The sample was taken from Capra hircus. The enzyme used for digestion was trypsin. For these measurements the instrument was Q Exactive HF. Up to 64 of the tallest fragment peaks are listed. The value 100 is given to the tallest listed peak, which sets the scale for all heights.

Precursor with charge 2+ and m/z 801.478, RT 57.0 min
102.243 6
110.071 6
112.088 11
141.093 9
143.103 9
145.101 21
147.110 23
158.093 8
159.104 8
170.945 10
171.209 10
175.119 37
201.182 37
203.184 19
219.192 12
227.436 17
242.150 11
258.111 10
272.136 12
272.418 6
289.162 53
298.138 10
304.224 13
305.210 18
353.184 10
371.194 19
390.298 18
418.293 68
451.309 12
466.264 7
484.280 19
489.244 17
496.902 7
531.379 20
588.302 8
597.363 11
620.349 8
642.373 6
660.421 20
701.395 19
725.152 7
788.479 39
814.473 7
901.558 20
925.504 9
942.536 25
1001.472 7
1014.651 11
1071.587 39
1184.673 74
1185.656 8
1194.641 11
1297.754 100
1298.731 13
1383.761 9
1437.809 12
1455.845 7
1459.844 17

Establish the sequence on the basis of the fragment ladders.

The precursor has m/z 801.478 and charge 2+, which gives a neutral mass of 1600.941 Da.

y series, C-terminal end first, starting from the mass of water plus a proton (19.018):
y1 175.119: +156.101 = R
y2 289.162: +114.043 = N
y4 489.244: +200.082 = a gap that could be A + E
y5 588.302: +99.058 = V
y6 701.395: +113.093 = L/I
y7 814.473: +113.078 = L/I
y8 942.536: +128.063 = Q
y9 1071.587: +129.051 = E
y10 1184.673: +113.086 = L/I
Delta mass, final y ion to intact peptide (MH+): 417.28 = L/I with the terminal +304.21

The b ladder begins at 1.007 (a proton) and is read from the N-terminus:
b1 418.293: +417.286 = L/I with the terminal +304.21
b2 531.379: +113.086 = L/I
b3 660.421: +129.042 = E
b4 788.479: +128.058 = Q
b5 901.558: +113.079 = L/I
b6 1014.651: +113.093 = L/I

What the steps support is (itraq8)-LLEQLLV(200.082 Da)NR; they leave the rest open. Any L could be I.

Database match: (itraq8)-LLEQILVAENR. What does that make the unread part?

Gap 200.082 -> AE (200.080)
Whole peptide: calculated 1600.946 Da, measured 1600.941.

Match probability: 0.99
Marked peaks: y1 +R = 175.119; y2 +N = 289.162; y4 +AE = 489.244; y5 +V = 588.302; y6 +L = 701.395; y7 +I = 814.473; y8 +Q = 942.536; y9 +E = 1071.587; y10 +L = 1184.673; b1 +(itraq8)-L = 418.293; b2 +L = 531.379; b3 +E = 660.421; b4 +Q = 788.479; b5 +I = 901.558; b6 +L = 1014.651; y1-NH3 = 158.093; y2-NH3 = 272.136; y8-NH3 = 925.504; a1 = 390.298; internal QI = 242.150; internal EQ = 258.111; internal LEQ-H2O = 353.184; internal LEQ = 371.194; internal LEQI = 484.280; immonium R-NH3 = 112.088; whole tag = 305.210